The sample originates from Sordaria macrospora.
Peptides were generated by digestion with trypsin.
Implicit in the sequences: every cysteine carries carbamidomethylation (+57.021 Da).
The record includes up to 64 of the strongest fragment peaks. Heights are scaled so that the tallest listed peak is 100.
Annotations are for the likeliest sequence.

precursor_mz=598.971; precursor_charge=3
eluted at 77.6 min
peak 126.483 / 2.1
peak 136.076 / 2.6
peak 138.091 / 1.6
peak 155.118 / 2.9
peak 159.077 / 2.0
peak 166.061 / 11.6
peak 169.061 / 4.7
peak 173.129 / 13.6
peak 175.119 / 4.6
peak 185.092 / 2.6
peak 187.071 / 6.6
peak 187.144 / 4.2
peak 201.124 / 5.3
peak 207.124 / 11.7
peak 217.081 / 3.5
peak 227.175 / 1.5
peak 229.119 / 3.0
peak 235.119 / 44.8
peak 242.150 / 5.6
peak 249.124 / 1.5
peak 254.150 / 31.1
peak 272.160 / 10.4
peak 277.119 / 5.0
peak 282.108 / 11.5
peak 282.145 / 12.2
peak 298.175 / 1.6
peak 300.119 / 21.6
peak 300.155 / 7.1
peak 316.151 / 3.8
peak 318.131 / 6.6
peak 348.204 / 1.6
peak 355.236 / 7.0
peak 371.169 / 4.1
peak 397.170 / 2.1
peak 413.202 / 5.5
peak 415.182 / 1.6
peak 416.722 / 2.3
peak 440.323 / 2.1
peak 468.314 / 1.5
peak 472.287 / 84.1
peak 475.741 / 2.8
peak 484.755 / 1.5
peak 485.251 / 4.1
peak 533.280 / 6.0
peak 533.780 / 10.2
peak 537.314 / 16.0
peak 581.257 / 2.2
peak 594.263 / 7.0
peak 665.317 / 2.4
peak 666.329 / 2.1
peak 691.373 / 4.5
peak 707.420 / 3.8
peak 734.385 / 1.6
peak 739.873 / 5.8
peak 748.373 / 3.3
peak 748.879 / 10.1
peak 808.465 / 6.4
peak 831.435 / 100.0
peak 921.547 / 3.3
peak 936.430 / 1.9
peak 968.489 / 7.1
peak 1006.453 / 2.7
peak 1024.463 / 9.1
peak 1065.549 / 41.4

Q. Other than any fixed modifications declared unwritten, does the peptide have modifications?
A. Yes, record acetylation on the N-terminus.

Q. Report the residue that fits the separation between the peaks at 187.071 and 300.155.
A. Difference 113.084, in line with leucine or isoleucine (L/I) (residue mass 113.084).

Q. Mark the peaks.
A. 175.119 = y1+, 472.287 = y4+, 734.385 = y6+, 831.435 = y7+, 968.489 = y8+, 484.755 = y8++, 1065.549 = y9+, 533.280 = y9++, 748.373 = y13++, 187.071 = b2+, 300.155 = b3+, 415.182 = b4+, 475.741 = y8-H2O++, 739.873 = y13-NH3++, 169.061 = b2-H2O+, 282.145 = b3-H2O+, 397.170 = b4-H2O+, 159.077 = a2+, 272.160 = a3+, 173.129 = internal SI-CO, 201.124 = internal SI, 207.124 = internal PH-CO, 217.081 = internal DT, 229.119 = internal ID, 235.119 = internal PH, 298.175 = internal PLS, 300.119 = internal DTT-H2O, 316.151 = internal SID, 318.131 = internal DTT, 348.204 = internal LPH, 413.202 = internal DPLS, 594.263 = internal PHPFD

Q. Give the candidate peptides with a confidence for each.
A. [+42.0106]-GSIDTTLPHPFDPLSR (confidence 0.99)

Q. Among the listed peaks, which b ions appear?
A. b2, b3 and b4.

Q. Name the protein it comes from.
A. Amine oxidase (SMACR_00731, A0A8S9A3S4), residues 2 to 17.